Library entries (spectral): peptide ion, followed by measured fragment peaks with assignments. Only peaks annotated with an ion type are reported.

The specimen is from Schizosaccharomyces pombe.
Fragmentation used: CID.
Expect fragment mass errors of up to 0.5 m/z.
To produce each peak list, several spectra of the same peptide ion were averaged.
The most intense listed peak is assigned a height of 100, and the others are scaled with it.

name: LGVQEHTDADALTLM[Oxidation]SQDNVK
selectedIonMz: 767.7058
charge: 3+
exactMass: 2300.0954
MZ: [475.30,569.50,603.30,626.00,676.50,690.40,691.40,733.00,797.60,806.60,819.40,837.40,838.40,850.00,914.10,950.50,971.40,1028.70,1051.40,1069.30,1078.20,1250.50]
I: [15.2,9.0,10.4,15.5,15.0,31.9,8.4,44.2,15.9,23.6,8.5,32.6,9.8,8.4,18.4,14.0,12.4,24.1,15.5,37.0,100.0,8.5]
annotation: ["y4","b11(2+)","y5","b12(2+)","b13(2+)","y6","y6 M+1","b14(2+)","b15-H2O(2+)","b15(2+)","y15(2+) or y7-H2O","y7","y7 M+1","b16(2+)","b17(2+)","y8","b18(2+)","b19(2+)","y9","b20-H2O(2+)","b20(2+)","b12"]
ID confidence: 0.99

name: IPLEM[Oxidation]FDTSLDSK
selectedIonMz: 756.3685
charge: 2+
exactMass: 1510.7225
MZ: [650.30,690.90,699.90,729.40,747.60,862.40,912.60,1059.50,1188.50,1278.50,1279.60,1301.50]
I: [19.0,11.6,100.0,12.7,50.6,12.5,19.7,14.8,12.8,30.6,13.8,20.2]
annotation: ["y6","y12-H2O(2+)","y12(2+)","b6-H2O","precursor-H2O(2+)","b7","y8","y9","y10","b11","b11 M+1","y11"]
ID confidence: 0.99